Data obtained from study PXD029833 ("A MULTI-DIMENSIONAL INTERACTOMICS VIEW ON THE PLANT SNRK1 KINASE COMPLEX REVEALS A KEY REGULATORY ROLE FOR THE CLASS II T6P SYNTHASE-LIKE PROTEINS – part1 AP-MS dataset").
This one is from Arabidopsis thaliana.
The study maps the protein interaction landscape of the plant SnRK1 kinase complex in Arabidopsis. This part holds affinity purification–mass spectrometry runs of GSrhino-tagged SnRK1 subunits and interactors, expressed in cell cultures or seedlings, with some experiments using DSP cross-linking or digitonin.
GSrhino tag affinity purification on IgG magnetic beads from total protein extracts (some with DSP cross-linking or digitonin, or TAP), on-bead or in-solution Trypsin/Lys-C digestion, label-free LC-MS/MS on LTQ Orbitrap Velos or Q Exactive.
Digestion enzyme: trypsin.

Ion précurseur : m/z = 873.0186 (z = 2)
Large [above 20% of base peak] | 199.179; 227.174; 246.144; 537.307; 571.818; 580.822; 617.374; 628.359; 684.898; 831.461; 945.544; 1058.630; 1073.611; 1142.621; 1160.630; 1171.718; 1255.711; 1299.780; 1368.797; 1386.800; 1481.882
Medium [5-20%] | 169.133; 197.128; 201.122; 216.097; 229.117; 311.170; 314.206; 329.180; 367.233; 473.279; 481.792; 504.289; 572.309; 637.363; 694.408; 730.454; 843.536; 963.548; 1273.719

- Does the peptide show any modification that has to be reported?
  None.

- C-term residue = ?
  Asparagine, N.

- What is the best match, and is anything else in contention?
  #1 ILPVGIHISQLQSILN - 98%

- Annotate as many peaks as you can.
  m/z 246.144: y2
m/z 227.174: b2
m/z 730.454: b7
m/z 843.536: b8
m/z 1058.630: b10
m/z 1171.718: b11
m/z 1299.780: b12
m/z 1386.800: b13
m/z 229.117: y2-NH3
m/z 1368.797: b13-H2O
m/z 684.898: b13-H2O++
m/z 1481.882: b14-H2O
m/z 199.179: a2
m/z 311.170: int(ISQ-H2O)
m/z 314.206: int(SIL)
m/z 329.180: int(ISQ)
m/z 367.233: int(LPVG)
m/z 504.289: int(PVGIH)
m/z 617.374: int(PVGIHI)